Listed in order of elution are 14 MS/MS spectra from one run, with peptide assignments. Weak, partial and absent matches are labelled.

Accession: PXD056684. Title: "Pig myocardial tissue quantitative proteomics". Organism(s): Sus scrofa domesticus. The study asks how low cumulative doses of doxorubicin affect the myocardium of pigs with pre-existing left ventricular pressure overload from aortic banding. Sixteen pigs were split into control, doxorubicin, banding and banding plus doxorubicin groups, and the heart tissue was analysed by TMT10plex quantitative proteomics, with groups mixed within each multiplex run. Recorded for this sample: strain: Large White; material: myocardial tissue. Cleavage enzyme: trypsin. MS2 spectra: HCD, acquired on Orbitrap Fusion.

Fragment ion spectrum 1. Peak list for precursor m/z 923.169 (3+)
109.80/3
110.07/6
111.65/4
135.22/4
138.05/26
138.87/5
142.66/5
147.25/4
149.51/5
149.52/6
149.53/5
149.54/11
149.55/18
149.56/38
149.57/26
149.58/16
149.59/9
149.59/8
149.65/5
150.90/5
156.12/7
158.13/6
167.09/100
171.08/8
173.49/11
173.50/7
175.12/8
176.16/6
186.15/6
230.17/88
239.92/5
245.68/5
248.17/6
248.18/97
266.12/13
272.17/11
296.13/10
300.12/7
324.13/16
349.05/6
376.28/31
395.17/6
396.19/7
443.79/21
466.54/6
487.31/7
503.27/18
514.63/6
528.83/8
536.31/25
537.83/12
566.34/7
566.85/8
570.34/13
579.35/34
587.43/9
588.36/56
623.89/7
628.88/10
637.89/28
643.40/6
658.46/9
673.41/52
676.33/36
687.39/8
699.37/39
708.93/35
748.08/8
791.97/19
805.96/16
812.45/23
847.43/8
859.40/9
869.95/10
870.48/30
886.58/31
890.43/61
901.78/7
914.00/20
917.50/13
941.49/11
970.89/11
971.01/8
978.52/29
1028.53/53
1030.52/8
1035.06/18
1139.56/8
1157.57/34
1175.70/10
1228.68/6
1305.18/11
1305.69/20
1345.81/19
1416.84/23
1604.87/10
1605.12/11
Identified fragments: immonium H = 110.07, cleaved tag = 230.17, int AH[Carbamidomethyl] = 266.12, int H[Carbamidomethyl]E-CO = 296.13, int H[Carbamidomethyl]E = 324.13, y1 = 376.28, int AH[Carbamidomethyl]E = 395.17, b4++ = 443.79, b5++ = 487.31, b6-H2O++ = 528.83, y2 = 536.31, b6++ = 537.83, b7-H2O++ = 579.35, b1 = 587.43, b7++ = 588.36, b8-H2O++ = 628.88, b8++ = 637.89, b2 = 658.46, b9++ = 673.41, y8++ = 676.33, y3 = 699.37, b10++ = 708.93, b11++ = 805.96, y4 = 812.45, y12++ = 847.43, b12++ = 870.48, b4 = 886.58, b13++ = 914.00, p-NH3+++ = 917.50, y5 = 941.49, b14++ = 978.52, y6 = 1028.53, b15++ = 1035.06, y7-H2O = 1139.56, y7 = 1157.57, b7 = 1175.70, b9 = 1345.81, b10 = 1416.84
Peptide matches:
1) [TMT6plex]-K[TMT6plex]ALDSTTVAAH[Carbamidomethyl]ESEIYC[Carbamidomethyl]K[TMT6plex] (probable, 90%)
Theoretical neutral mass: 2766.4831 Da
Intensity explained: 53%
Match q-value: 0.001
Order taken from the database: L3-D4

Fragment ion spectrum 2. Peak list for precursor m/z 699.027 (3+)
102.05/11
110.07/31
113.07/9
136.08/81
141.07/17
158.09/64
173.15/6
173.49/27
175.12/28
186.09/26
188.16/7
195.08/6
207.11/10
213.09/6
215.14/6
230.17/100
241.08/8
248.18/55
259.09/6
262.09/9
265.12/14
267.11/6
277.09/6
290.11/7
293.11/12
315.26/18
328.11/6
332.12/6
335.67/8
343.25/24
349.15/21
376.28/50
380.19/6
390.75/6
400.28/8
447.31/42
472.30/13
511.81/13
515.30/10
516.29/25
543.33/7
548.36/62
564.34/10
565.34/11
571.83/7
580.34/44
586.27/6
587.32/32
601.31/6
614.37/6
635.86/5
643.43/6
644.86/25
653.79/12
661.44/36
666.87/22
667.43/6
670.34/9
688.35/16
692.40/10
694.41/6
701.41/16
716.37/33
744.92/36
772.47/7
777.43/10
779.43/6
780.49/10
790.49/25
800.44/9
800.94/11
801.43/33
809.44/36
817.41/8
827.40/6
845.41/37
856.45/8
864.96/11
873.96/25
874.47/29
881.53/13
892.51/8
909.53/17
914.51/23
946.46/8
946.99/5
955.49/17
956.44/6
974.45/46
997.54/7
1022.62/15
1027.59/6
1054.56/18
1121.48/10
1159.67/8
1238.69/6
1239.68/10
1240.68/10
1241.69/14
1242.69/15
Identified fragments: immonium E = 102.05, cleaved tag = 230.17, a1 = 315.26, b1 = 343.25, y1 = 376.28, y2 = 447.31, b2 = 472.30, y3 = 548.36, y4-H2O = 643.43, y4 = 661.44, y5-H2O = 772.47, y5 = 790.49
Peptide matches:
1) [TMT6plex]-LEEEEEMNAELTAK[TMT6plex] via the M+1 peak (confident, 98%)
Theoretical neutral mass: 2093.0604 Da
Intensity explained: 22%
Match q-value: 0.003
Protein's organism: Sus scrofa
Order taken from the database: E3-A9

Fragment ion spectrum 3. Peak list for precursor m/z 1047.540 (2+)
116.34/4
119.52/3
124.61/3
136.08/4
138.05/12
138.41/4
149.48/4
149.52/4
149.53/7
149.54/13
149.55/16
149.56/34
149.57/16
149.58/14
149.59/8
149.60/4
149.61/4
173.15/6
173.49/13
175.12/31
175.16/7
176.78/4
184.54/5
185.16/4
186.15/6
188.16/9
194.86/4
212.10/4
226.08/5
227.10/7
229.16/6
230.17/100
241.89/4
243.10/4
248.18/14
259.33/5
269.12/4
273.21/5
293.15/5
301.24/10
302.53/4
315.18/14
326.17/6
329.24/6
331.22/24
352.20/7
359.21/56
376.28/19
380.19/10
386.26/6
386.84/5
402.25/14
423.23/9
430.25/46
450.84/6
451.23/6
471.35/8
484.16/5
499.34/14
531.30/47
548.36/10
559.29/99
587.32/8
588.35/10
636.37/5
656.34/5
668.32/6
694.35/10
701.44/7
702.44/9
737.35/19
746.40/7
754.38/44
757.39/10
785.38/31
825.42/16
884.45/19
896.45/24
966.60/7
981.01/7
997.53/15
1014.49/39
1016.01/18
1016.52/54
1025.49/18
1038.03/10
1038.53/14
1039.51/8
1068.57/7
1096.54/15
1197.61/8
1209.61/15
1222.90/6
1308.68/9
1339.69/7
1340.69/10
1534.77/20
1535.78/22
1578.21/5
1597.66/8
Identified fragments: y1 = 175.12, int PGG = 212.10, int EP = 227.10, cleaved tag = 230.17, int PEV = 326.17, a1 = 331.22, b1 = 359.21, int PGGPA = 380.19, a2 = 402.25, b2 = 430.25, int PGGPAA = 451.23, a3 = 531.30, b3 = 559.29, b4 = 656.34, y8-NH3 = 737.35, y8 = 754.38, a5 = 757.39, b5 = 785.38, y9 = 825.42, b6 = 884.45, y10 = 896.45, b7 = 997.53, y11 = 1025.49, p-H2O++ = 1038.03, p-H2O++ isotope = 1038.53, b8 = 1068.57, y12 = 1096.54, b9 = 1197.61, y13 = 1209.61, y14 = 1308.68, b11 = 1339.69, b11 isotope = 1340.69, y16 = 1534.77, y16 isotope = 1535.78
Peptide matches:
1) [TMT6plex]-EAEPEVLAEAAPGGPAAER via the M+1 peak (confident, 99%)
Theoretical neutral mass: 2092.0640 Da
Intensity explained: 57%
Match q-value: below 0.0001
Order taken from the database: P12-E18

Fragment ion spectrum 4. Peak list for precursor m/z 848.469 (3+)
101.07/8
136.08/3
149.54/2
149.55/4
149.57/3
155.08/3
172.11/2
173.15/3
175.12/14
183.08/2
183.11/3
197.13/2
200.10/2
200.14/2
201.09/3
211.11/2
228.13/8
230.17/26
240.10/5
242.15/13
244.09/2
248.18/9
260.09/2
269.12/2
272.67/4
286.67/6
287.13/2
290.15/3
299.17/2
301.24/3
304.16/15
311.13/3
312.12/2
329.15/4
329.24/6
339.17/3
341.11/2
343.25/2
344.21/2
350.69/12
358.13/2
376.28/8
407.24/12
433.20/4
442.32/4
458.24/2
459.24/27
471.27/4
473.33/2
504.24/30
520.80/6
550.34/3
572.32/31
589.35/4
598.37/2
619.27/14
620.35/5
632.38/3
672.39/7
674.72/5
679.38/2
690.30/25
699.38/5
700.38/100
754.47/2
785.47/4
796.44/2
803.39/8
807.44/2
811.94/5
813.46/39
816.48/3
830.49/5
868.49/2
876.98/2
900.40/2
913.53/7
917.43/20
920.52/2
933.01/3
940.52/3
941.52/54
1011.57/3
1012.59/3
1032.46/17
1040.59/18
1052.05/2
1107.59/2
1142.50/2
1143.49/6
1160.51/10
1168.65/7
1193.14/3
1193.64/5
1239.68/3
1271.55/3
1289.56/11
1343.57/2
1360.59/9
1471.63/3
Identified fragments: immonium Q = 101.07, immonium Y = 136.08, cleaved tag = 230.17, a1 = 301.24, b1 = 329.24, y1 = 376.28, b2 = 442.32, y3 = 550.34, b6++ = 632.38, y4 = 679.38, y5 = 807.44, b9++ = 811.94, b10++ = 868.49, y6 = 920.52, y14++ = 1107.59
Peptide matches:
1) [TMT6plex]-VLWYK[TMT6plex]DETEIQESSK[TMT6plex] via the M+1 peak (likely, 75%)

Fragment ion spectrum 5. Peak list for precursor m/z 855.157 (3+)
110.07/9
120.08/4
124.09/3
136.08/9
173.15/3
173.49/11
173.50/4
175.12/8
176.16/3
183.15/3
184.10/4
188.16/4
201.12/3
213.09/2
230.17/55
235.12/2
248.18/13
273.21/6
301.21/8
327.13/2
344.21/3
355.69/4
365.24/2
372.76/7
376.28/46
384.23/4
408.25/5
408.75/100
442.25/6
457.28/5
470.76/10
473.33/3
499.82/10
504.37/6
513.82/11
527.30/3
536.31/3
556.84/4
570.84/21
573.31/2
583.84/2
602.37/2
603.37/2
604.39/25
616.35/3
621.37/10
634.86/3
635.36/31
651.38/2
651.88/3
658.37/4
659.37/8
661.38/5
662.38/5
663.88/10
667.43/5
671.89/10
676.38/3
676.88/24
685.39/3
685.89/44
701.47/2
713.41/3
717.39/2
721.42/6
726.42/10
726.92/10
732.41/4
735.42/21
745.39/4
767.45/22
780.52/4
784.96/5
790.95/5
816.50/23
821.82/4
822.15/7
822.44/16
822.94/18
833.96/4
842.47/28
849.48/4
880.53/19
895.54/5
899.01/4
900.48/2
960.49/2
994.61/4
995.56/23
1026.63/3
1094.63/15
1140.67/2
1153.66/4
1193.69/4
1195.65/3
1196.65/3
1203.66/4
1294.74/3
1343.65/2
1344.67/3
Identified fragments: immonium Y = 136.08, int TV = 201.12, int DP = 213.09, cleaved tag = 230.17, b1 = 344.21, y1 = 376.28, y3++ = 384.23, b3++ = 408.75, b4++ = 457.28, b5++ = 513.82, b6++ = 570.84, y2 = 604.39, b7++ = 635.36, b8-H2O++ = 676.88, b8++ = 685.89, b2 = 701.47, b9-H2O++ = 726.42, b9-H2O++ isotope = 726.92, b9++ = 735.42, y3 = 767.45, b10++ = 784.96, b3 = 816.50, b11-NH3++ = 833.96, b11++ = 842.47, p-NH3+++ = 849.48, y4 = 880.53, b4-H2O = 895.54, b12++ = 899.01, y5 = 995.56, b5 = 1026.63, y6 = 1094.63, b6 = 1140.67, y7 = 1193.69, y8 = 1294.74
Peptide matches:
1) [TMT6plex]-NK[TMT6plex]DPLNETVVDLYK[Succinyl]K[TMT6plex] (probable, 90%)
Theoretical neutral mass: 2562.4514 Da
Intensity explained: 64%
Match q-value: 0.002
Order taken from the database: none

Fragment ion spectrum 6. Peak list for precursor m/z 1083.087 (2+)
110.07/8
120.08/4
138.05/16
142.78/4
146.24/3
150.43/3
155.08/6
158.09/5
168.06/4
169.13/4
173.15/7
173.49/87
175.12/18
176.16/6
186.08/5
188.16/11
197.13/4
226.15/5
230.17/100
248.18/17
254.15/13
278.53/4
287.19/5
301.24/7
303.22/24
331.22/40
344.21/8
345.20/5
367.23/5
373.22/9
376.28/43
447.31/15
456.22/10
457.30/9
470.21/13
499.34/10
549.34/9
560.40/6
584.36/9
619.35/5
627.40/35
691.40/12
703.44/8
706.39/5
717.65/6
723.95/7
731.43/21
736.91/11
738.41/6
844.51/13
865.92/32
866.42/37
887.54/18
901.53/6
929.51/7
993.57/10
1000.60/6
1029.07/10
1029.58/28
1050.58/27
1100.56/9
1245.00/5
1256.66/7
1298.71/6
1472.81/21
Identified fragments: immonium F = 120.08, cleaved tag = 230.17, int PVG = 254.15, a1 = 303.22, b1 = 331.22, y1 = 376.28, y2 = 447.31, a3 = 499.34, b4 = 584.36, y4-CH4SO = 627.40, y4 = 691.40, a5 = 703.44, b5 = 731.43, b6 = 844.51, b7 = 901.53, b8 = 1000.60, p-CH4SO++ = 1050.58, y11-CH4SO = 1256.66
Peptide matches:
1) [TMT6plex]-TPVGFIGVGNMGNPM[Oxidation]AK[TMT6plex] via the M+1 peak (likely, 80%)
2) [TMT6plex]-TPVGFIGVGNMGNP[Oxidation]MAK[TMT6plex] via the M+1 peak (unlikely, 15%)
Protein's organism: Sus scrofa

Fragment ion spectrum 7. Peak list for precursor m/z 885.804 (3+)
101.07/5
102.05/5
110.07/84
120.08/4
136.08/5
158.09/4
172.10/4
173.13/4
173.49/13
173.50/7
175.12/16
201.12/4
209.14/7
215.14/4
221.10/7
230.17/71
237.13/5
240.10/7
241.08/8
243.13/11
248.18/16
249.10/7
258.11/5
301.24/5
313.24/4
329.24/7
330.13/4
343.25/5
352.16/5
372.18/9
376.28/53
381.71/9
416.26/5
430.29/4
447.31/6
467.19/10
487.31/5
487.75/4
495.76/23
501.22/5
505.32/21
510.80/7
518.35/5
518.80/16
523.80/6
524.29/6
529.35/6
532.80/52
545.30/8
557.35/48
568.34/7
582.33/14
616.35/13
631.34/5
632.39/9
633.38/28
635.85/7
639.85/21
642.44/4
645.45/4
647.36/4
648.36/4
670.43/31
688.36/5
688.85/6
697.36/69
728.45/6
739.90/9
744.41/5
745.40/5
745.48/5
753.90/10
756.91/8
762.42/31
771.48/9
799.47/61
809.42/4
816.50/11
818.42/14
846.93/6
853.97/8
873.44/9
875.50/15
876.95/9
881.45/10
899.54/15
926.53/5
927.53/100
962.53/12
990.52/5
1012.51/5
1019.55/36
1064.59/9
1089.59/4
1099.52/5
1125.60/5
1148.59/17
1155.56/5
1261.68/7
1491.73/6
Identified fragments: no assignments
Peptide matches: not identified

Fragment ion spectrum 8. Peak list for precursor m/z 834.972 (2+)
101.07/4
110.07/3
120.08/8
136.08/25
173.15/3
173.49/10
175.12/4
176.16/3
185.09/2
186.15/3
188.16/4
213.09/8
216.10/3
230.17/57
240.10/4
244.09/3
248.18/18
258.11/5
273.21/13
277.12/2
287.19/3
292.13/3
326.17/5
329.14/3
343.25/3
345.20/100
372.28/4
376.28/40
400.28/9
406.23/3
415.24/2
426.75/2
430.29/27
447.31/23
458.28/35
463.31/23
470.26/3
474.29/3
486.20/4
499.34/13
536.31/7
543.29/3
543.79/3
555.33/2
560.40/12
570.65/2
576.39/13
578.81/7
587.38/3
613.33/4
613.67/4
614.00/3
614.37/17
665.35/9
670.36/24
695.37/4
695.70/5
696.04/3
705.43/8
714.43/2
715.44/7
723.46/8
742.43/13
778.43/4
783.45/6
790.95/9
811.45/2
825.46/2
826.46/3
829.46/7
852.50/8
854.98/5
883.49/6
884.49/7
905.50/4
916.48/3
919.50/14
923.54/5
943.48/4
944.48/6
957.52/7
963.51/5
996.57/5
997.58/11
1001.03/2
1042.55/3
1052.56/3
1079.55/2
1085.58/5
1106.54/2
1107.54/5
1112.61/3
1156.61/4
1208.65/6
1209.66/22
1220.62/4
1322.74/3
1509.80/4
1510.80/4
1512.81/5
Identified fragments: immonium Y = 136.08, cleaved tag = 230.17, int IPD = 326.17, b1 = 345.20, y1 = 376.28, a2 = 430.29, y2 = 447.31, b2 = 458.28, int PDLC[Carbamidomethyl] = 486.20, b3 = 555.33, y3 = 560.40, b4 = 670.36, y4 = 723.46, b5 = 783.45, y5 = 883.49, y5 isotope = 884.49, b6 = 943.48, b6 isotope = 944.48, y6 = 996.57, y6 isotope = 997.58, b7 = 1106.54, b7 isotope = 1107.54, y8 = 1208.65, y8 isotope = 1209.66
Peptide matches:
1) [TMT6plex]-DIPDLC[Carbamidomethyl]YLAK[TMT6plex] via the M+3 peak (confident, 99%)
Theoretical neutral mass: 1664.9213 Da
Intensity explained: 52%
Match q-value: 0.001
Order taken from the database: none

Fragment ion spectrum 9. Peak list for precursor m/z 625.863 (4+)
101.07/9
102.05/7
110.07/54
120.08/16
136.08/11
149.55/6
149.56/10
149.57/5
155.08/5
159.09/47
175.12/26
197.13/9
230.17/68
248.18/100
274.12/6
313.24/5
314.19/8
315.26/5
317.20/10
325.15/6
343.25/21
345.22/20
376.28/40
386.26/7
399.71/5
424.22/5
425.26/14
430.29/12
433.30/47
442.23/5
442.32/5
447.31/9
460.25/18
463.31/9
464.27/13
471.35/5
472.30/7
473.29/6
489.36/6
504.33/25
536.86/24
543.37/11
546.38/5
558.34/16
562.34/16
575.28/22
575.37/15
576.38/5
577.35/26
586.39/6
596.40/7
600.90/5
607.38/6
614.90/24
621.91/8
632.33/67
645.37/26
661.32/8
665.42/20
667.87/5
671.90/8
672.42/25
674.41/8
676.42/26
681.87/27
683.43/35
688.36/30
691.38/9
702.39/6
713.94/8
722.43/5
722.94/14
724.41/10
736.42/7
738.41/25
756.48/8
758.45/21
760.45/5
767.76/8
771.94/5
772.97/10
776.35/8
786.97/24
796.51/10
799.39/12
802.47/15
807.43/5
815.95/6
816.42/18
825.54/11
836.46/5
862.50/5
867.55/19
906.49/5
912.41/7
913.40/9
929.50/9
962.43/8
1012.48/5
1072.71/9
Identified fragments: immonium Q = 101.07, immonium E = 102.05, cleaved tag = 230.17, a1 = 315.26, b1 = 343.25, y1 = 376.28, y2 = 433.30, y3 = 504.33, y4-NH3 = 558.34, y4 = 575.37, b4 = 596.40, b5-H2O = 665.42, b5 = 683.43, y6 = 760.45, b6 = 796.51, y15-H2O++ = 807.43, b7 = 867.55
Peptide matches:
1) [TMT6plex]-LPVGSIAPGTSVLTESGQAAGK[TMT6plex] via the M+2 peak (confident, 99%)
Theoretical neutral mass: 2497.4157 Da
Intensity explained: 24%
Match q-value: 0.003
Order taken from the database: P2-G4, P8-S16, G17-Q18

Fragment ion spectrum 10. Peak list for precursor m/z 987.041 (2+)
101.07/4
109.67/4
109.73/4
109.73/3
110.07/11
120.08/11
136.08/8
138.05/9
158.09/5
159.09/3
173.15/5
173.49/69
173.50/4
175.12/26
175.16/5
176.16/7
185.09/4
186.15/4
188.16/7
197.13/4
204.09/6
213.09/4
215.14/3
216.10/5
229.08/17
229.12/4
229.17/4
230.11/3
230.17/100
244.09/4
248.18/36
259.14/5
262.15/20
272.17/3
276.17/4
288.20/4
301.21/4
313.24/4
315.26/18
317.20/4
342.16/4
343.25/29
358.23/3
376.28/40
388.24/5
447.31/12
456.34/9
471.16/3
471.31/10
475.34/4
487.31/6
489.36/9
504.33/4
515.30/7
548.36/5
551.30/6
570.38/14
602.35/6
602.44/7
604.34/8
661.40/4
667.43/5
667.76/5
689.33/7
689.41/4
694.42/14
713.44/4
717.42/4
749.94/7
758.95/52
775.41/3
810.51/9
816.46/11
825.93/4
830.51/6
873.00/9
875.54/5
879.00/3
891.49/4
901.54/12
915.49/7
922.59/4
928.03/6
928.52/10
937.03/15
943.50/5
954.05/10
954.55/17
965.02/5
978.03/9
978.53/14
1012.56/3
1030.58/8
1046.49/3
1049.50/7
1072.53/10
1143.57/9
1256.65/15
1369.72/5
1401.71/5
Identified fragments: immonium Q = 101.07, y1-NH3 = 158.09, y1 = 175.12, cleaved tag = 230.17, y2-NH3 = 259.14, y2 = 276.17, b1 = 358.23, b2 = 471.31, y5 = 604.34, y6 = 717.42, y7 = 830.51, y8 = 901.54, a5 = 915.49, b5 = 943.50, p-H2O++ = 978.03, p-NH3++ = 978.53, y9-H2O = 1012.56, y9 = 1030.58, b6 = 1072.53, b7 = 1143.57, b8 = 1256.65, b9 = 1369.72
Peptide matches:
1) [TMT6plex]-QLDEK[Succinyl]EALISQLTR (probable, 90%)
Theoretical neutral mass: 1972.0680 Da
Intensity explained: 28%
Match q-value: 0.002
Order taken from the database: D3-K5, S10-L12

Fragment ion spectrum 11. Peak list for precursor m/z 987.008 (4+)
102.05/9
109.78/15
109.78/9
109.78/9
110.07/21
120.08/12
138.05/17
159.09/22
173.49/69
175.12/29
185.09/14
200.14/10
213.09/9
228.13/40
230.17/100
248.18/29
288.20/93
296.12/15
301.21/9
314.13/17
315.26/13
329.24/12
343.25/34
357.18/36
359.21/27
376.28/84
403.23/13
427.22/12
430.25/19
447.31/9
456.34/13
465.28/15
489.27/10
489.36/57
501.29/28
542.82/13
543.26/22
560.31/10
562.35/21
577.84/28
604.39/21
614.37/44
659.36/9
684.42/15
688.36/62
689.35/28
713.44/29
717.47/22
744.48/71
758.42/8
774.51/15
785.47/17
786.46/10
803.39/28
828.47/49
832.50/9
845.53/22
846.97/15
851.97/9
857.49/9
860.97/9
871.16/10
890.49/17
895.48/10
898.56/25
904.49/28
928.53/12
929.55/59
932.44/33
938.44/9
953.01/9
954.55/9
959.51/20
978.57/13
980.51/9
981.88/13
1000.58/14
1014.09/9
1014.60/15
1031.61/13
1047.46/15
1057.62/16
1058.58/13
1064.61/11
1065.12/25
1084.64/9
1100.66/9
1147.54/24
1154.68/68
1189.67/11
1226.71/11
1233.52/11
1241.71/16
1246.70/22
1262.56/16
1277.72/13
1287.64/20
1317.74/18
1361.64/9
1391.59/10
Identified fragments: immonium E = 102.05, cleaved tag = 230.17, int PSE-H2O = 296.12, int PSE = 314.13, b1 = 329.24, y1 = 376.28, int PSEI = 427.22, y6++ = 465.28, b2 = 489.27, y2 = 489.36, b3 = 560.31, y3 = 604.39, int AK[TMT6plex]DD = 659.36, b4 = 689.35, y4 = 717.47, b5 = 803.39, y5 = 832.50, y6 = 929.55, b6 = 932.44, y14++ = 978.57, y7 = 1000.58, y15++ = 1014.09, y15++ isotope = 1014.60, b7 = 1047.46, y16++ = 1064.61, y16++ isotope = 1065.12, b9 = 1233.52, y20++ = 1277.72, b11 = 1391.59
Peptide matches:
1) [TMT6plex]-VC[Carbamidomethyl]AENEN[Deamidated]GEGTPSEITAVAK[TMT6plex]DDVVAPDLDLK[TMT6plex] (confident, 99%)
Theoretical neutral mass: 3944.0181 Da
Intensity explained: 31%
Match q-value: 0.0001
Order taken from the database: G8-E9, G10-T11, P12-I15, V18-V24

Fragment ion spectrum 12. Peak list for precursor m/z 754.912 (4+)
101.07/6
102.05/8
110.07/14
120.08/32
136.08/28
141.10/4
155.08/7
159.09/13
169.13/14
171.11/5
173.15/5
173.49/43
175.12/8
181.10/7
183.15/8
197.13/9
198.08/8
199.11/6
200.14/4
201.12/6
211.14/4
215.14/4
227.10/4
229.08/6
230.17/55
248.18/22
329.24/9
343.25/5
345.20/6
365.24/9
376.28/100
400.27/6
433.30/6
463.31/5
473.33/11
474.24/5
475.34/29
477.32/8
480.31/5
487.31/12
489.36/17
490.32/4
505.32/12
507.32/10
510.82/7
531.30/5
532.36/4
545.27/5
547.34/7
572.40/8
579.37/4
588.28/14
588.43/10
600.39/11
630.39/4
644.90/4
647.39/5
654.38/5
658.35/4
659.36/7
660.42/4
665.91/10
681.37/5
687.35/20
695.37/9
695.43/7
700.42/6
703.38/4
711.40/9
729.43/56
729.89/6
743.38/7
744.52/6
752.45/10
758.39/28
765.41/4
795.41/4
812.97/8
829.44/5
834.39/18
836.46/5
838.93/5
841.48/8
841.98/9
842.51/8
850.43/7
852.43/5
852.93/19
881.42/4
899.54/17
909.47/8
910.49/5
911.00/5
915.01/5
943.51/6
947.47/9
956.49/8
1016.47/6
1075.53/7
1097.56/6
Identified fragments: immonium Q = 101.07, immonium E = 102.05, immonium H = 110.07, immonium Y = 136.08, cleaved tag = 230.17, b1 = 329.24, y1 = 376.28, b2 = 400.27, y2 = 475.34, b3 = 487.31, a4 = 572.40, b4 = 600.39, y4 = 695.43, b5 = 729.43, y5 = 752.45, b6 = 842.51, b7 = 899.54, y8 = 1097.56
Peptide matches:
1) [TMT6plex]-VASIEIGPVSGQIMHAVSEEGGYVK[TMT6plex] via the M+1 peak (confident, 99%)
Theoretical neutral mass: 3014.6153 Da
Intensity explained: 36%
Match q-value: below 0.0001
Order taken from the database: P8-V17, S18-E20, G22-Y23

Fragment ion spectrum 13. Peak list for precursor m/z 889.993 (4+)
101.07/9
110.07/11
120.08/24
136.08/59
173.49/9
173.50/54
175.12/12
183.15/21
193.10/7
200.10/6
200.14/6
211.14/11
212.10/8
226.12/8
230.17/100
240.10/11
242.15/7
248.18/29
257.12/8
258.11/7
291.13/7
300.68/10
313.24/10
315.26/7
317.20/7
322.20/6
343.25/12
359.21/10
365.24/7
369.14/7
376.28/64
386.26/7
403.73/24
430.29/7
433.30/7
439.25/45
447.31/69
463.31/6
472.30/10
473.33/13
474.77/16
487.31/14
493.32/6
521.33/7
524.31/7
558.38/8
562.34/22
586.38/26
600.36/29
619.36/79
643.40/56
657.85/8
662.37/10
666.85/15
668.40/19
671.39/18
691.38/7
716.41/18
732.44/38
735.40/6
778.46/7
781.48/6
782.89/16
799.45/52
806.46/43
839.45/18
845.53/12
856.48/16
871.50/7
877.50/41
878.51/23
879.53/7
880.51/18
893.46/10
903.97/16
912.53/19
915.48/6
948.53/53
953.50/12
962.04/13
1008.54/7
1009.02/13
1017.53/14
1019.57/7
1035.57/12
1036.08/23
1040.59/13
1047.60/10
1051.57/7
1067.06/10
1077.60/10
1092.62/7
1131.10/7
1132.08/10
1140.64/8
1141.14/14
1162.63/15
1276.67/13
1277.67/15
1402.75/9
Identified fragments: immonium F = 120.08, immonium Y = 136.08, cleaved tag = 230.17, int AAV = 242.15, b1 = 317.20, y1 = 376.28, b2 = 430.29, y2 = 447.31, b3 = 487.31, a4 = 558.38, y3 = 562.34, b4 = 586.38, y4 = 619.36, b5 = 643.40, int FYK[TMT6plex] = 668.40, y5 = 732.44, a6 = 778.46, int IFYK[TMT6plex] = 781.48, b6 = 806.46, y6 = 845.53, b7 = 877.50, b8 = 948.53, y14++ = 1036.08, b9 = 1047.60, b16++ = 1077.60, y15++ = 1092.62, y16++ = 1141.14, b10 = 1162.63, b11 = 1276.67, b11 isotope = 1277.67
Peptide matches:
1) [TMT6plex]-SLGVGYAAVDNPIFYK[TMT6plex]PNT[Formyl]AM[Oxidation]LLGDAK[TMT6plex] (likely, 80%)

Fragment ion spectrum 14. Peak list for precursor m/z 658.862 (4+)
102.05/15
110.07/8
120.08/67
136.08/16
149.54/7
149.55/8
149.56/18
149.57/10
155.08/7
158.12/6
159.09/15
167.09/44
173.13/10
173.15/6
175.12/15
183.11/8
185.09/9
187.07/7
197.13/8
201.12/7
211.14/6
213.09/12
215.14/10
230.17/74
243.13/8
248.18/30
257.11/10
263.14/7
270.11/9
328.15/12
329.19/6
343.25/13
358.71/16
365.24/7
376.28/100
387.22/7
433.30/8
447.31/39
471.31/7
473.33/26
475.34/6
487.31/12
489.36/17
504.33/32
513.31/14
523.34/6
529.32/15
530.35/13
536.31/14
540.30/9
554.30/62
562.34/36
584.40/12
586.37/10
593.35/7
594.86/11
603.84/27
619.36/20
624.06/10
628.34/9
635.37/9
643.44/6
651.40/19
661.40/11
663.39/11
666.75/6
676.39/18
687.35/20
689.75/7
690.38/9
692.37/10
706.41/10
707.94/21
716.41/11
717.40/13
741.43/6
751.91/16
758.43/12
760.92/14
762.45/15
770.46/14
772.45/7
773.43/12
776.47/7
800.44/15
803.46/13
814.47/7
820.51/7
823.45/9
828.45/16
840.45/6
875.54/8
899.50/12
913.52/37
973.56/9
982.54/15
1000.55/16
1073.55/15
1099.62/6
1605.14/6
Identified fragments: immonium E = 102.05, immonium H = 110.07, cleaved tag = 230.17, int GPD = 270.11, y4++ = 358.71, y1 = 376.28, y5++ = 387.22, y2-NH3 = 487.31, y2 = 504.33, b8++ = 554.30, b9++ = 603.84, y3 = 619.36, b5 = 687.35, y4 = 716.41, b11++ = 717.40, b12-H2O++ = 751.91, b12++ = 760.92, y5 = 773.43, b6 = 800.44, b7 = 913.52
Peptide matches:
1) [TMT6plex]-DGVADILH[Carbamidomethyl]VLNSPLEGPDQK[TMT6plex] (likely, 75%)